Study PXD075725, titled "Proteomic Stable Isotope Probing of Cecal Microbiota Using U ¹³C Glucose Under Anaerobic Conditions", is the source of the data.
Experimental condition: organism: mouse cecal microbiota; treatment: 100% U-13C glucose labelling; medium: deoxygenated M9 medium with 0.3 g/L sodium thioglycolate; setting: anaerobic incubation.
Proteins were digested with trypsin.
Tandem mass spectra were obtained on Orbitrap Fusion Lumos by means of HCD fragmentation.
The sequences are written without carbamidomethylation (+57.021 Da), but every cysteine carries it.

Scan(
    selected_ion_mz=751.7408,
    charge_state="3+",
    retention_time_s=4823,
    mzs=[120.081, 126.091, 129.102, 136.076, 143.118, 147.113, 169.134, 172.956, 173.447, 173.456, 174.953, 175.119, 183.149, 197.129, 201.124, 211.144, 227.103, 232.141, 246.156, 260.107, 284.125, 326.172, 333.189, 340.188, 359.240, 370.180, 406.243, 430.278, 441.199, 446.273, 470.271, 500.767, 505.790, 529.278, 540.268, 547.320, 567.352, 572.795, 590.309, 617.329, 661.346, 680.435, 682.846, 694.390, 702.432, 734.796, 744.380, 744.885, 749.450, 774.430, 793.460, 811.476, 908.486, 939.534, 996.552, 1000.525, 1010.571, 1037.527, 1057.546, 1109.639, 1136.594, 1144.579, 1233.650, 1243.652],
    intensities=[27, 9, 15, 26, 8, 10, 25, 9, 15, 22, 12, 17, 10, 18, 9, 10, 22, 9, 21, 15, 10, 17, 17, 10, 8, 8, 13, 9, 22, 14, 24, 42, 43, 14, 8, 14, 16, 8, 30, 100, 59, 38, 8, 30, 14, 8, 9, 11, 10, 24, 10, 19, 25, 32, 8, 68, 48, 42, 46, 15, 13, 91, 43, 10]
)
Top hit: IPLVSAVMQAVSGPELACALAR
Match confidence: 0.99
Competing matches: -
Mods: only the fixed ones
Matched intensity: 50%
Bond coverage: 15 of 21
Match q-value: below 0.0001
Stretches of unproven order: I1-P2, L3-V7, P14-E15
Peak annotations: y1 at 175.12, a2 at 183.15, b2 at 211.14, internal PE at 227.10, y2 at 246.16, internal MQ at 260.11, internal GPE at 284.13, internal PEL at 340.19, y3 at 359.24, y4 at 430.28, y9(2+) at 500.77, y10(2+) at 529.28, internal PLVSAV at 567.35, y11(2+) at 572.80, y5 at 590.31, y6 at 661.35, b7 at 680.44, y7 at 774.43, b8-18 at 793.46, b8 at 811.48, b9 at 939.53, y9 at 1000.53, b10 at 1010.57, y10 at 1057.55, b11 at 1109.64, y11 at 1144.58, y12 at 1243.65